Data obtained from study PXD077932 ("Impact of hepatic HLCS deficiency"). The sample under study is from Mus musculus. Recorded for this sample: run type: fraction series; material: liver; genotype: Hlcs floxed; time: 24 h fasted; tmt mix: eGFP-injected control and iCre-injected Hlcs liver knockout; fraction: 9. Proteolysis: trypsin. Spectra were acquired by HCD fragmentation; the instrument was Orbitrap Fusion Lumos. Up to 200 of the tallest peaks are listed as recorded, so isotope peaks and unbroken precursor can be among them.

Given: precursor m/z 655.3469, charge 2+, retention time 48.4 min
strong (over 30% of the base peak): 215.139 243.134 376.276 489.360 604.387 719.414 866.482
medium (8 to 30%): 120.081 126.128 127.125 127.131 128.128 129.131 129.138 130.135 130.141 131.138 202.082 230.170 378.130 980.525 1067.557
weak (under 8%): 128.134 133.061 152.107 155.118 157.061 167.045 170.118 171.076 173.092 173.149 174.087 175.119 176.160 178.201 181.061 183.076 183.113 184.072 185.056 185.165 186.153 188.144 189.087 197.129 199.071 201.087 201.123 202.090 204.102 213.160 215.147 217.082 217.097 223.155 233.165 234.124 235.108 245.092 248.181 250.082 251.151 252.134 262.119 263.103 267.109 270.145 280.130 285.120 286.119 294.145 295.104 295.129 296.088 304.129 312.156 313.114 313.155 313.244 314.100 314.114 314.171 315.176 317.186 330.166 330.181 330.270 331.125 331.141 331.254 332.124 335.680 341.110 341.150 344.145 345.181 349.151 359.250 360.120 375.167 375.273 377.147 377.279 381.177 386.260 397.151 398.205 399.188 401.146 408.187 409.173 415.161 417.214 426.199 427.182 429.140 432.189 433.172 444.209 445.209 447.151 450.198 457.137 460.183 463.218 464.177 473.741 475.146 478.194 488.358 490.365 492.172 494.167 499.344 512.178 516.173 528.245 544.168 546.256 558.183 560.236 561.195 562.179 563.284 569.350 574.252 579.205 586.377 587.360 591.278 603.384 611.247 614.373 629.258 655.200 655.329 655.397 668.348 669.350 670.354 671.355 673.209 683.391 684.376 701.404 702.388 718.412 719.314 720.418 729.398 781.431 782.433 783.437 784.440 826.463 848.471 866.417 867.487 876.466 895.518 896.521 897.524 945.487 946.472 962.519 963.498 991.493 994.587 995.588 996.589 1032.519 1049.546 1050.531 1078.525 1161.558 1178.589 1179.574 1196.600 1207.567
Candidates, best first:
#1 LESNFDDIK(+229.16)	confident, 99%
Molecular formula: C55[13C]4H93N12[15N]O20
Calculated mass: 1308.6764 Da
Matched intensity: 77%
From protein: Dihydropyrimidine dehydrogenase [NADP(+)] (Dpyd, Q8CHR6)
Protein positions: 55-63
Taxon: Mus musculus
Precursor neutral mass: 1308.679 Da
Fragment annotation: 120.081 imm. F, 126.128 reporter, 127.125 reporter, 127.131 reporter, 128.128 reporter, 128.134 reporter, 129.131 reporter, 129.138 reporter, 130.135 reporter, 130.141 reporter, 131.138 reporter, 174.087 internal-SN-CO, 184.072 internal-SN-H2O, 189.087 internal-ES-CO, 199.071 internal-ES-H2O, 202.082 internal-SN, 215.139 a2, 217.082 internal-ES, 230.170 cleaved tag, 234.124 internal-NF-CO, 235.108 internal-FD-CO, 243.134 b2, 262.119 internal-NF, 263.103 internal-FD, 312.156 b3-H2O, 313.114 internal-ESN-H2O, 330.166 b3, 331.125 internal-ESN, 331.141 internal-SNF-H2O, 344.145 internal-DDI, 349.151 internal-SNF, 359.250 y1-NH3, 376.276 y1, 377.147 internal-NFD, 377.279 y1 iso1, 378.130 internal-FDD, 426.199 b4-H2O, 427.182 b4-NH3, 444.209 b4, 464.177 internal-SNFD, 478.194 internal-ESNF, 489.360 y2, 490.365 y2 iso1, 492.172 internal-NFDD, 563.284 a5, 574.252 b5-NH3, 586.377 y3-H2O, 587.360 y3-NH3, 591.278 b5, 604.387 y3, 701.404 y4-H2O, 702.388 y4-NH3, 719.414 y4, 720.418 y4 iso1, 848.471 y5-H2O, 866.482 y5, 867.487 y5 iso1, 962.519 y6-H2O, 963.498 y6-NH3, 980.525 y6, 1049.546 y7-H2O, 1050.531 y7-NH3, 1067.557 y7, 1178.589 y8-H2O, 1179.574 y8-NH3, 1196.600 y8